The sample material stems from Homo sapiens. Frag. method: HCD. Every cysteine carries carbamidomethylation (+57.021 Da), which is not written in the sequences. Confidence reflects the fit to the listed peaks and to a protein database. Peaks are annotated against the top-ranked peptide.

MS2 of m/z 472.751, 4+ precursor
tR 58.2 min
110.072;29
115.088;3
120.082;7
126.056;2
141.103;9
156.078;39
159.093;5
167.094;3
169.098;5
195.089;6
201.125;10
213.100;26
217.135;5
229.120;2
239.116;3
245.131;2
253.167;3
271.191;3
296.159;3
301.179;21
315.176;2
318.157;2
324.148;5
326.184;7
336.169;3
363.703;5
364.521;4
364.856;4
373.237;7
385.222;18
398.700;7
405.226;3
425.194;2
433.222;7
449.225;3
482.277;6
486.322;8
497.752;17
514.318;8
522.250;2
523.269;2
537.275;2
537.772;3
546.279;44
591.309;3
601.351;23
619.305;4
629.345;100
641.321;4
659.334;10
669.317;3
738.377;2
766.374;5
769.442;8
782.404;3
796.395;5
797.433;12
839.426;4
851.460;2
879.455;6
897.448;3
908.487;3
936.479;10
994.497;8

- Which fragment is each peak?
  156.078 (y1 +H); 213.100 (y2 +G); 326.184 (y3 +L); 659.334 (y5 +WF); 796.395 (y6 +H); 398.700 (y6(2+)); 897.448 (y7 +T); 449.225 (y7(2+)); 994.497 (y8 +P); 497.752 (y8(2+)); 546.279 (y9(2+) +P); 364.521 (y9(3+)); 229.120 (b2 +DL); 385.222 (b3 +R); 482.277 (b4 +P); 629.345 (b5 +F); 315.176 (b5(2+)); 363.703 (b6(2+) +P); 797.433 (b7 +A); 195.089 (y2-H2O); 537.275 (y9-H2O(2+)); 201.125 (a2); 601.351 (a5); 769.442 (a7); 141.103 (int(PA-CO)); 169.098 (int(PA)); 217.135 (int(PF-CO)); 239.116 (int(TH)); 245.131 (int(PF)); 318.157 (int(PTH-H2O)); 324.148 (int(HW)); 336.169 (int(PTH)); 425.194 (int(THW)); 433.222 (int(PPTH)); 514.318 (int(LRPF)); 522.250 (int(PTHW)); 619.305 (int(PPTHW)); 669.317 (int(PTHWF)); 766.374 (int(PPTHWF)); 782.404 (int(PTHWFL)); 110.072 (H immonium); 120.082 (F immonium); 159.093 (W immonium); 364.856 (y9(3+) 13C); 537.772 (y9-H2O(2+) 13C)

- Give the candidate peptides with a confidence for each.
  DLRPFPAPPTHWFLGH
Reliability: 99%

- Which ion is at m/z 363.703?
  The peak at m/z 363.703 comes from b6(2+), that is, the first 6 residues (DLRPFP), charge 2+.

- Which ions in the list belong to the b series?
  b2, b3, b4, b5, b6 and b7.

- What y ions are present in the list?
  y1, y2, y3, y5, y6, y7, y8 and y9.

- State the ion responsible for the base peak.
  The annotation at m/z 629.345 is b5, which stands for the first 5 residues (DLRPF), charge 1+.